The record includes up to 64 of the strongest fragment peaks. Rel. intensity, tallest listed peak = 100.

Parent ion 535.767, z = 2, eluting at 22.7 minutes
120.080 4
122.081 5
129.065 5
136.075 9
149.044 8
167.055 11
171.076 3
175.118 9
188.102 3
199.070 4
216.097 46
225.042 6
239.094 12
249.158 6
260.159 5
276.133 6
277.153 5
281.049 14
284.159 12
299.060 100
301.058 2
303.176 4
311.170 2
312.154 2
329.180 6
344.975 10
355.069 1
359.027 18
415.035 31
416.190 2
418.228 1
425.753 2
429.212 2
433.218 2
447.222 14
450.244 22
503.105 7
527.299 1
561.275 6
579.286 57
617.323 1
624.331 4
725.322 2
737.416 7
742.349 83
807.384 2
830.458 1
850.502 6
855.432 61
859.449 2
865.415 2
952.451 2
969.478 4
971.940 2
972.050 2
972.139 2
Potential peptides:
1. TNLYEFQR: almost certain
Elemental formula: C48H71N13O15 | Calculated monoisotopic mass: 1069.5193 Da | Intensity explained: 53% | Bond coverage: 7 of 7 | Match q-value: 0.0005 | Source protein: Transmembrane protein (SS50377_17686, V6LDV5) | Precursor neutral mass: 1069.519 Da
Identified fragments: 120.080 is imm F, 136.075 is imm Y, 175.118 is y1, 188.102 is a2, 199.070 is b2-NH3, 216.097 is b2, 249.158 is internal LY-CO, 276.133 is internal FQ, 277.153 is internal LY, 303.176 is y2, 311.170 is b3-H2O, 312.154 is b3-NH3, 329.180 is b3, 433.218 is y3-NH3, 450.244 is y3, 561.275 is y4-H2O, 579.286 is y4, 725.322 is y5-NH3, 742.349 is y5, 855.432 is y6, 952.451 is y7-NH3, 969.478 is y7

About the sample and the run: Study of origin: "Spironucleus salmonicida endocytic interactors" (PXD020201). Organism(s): Spironucleus salmonicida. Conditions of this sample: extract: native anti-HA co-immunoprecipitation eluate. Digested with trypsin. Spectra from Orbitrap Fusion Lumos.